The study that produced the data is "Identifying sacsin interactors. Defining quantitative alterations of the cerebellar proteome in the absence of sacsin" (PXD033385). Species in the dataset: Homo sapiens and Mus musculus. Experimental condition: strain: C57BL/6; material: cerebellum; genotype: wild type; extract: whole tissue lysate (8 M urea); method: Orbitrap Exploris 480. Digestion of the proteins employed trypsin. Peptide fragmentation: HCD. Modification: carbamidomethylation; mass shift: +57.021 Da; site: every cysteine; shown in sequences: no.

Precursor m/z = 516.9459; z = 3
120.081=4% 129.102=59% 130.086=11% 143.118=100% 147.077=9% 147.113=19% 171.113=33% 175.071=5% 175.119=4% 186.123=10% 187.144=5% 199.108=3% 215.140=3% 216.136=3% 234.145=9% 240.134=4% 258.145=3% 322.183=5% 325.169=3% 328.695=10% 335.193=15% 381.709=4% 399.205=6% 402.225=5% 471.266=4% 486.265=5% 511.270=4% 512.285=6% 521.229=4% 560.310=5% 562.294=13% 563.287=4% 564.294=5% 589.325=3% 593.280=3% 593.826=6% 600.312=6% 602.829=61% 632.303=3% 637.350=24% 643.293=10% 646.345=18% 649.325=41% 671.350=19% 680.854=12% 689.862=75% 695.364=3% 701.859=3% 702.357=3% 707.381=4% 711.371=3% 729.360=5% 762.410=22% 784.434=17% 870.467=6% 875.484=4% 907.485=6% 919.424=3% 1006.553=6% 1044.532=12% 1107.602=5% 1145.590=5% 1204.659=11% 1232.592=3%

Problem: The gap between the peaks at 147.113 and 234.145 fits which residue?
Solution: It works out to 87.032, which fits serine (S) (residue mass 87.032).

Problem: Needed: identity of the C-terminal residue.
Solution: The residue is lysine (K).

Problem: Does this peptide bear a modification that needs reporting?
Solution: No, nothing to report.

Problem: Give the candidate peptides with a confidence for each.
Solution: {"AVSSPTVSRLTDTSK": "99%"}

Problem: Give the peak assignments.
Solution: y1 at 147.113; y2 at 234.145; y3 at 335.193; y8 at 907.485; y9 at 1006.553; y10 at 1107.602; y11 at 1204.659; y11++ at 602.829; y12++ at 646.345; y13++ at 689.862; b2 at 171.113; b3 at 258.145; b14++ at 701.859; y1-H2O at 129.102; y1-NH3 at 130.086; y2-H2O at 216.136; y11-H2O++ at 593.826; y13-H2O++ at 680.854; b3-H2O at 240.134; b8-H2O at 711.371; a2 at 143.118; parent-NH3+++ at 511.270; internal SS-CO at 147.077; internal SS at 175.071; internal LT-CO at 187.144; internal PT at 199.108; internal LT at 215.140; internal RLTD at 486.265; b14++ isotope at 702.357

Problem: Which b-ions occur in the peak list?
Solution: b2, b3 and b14.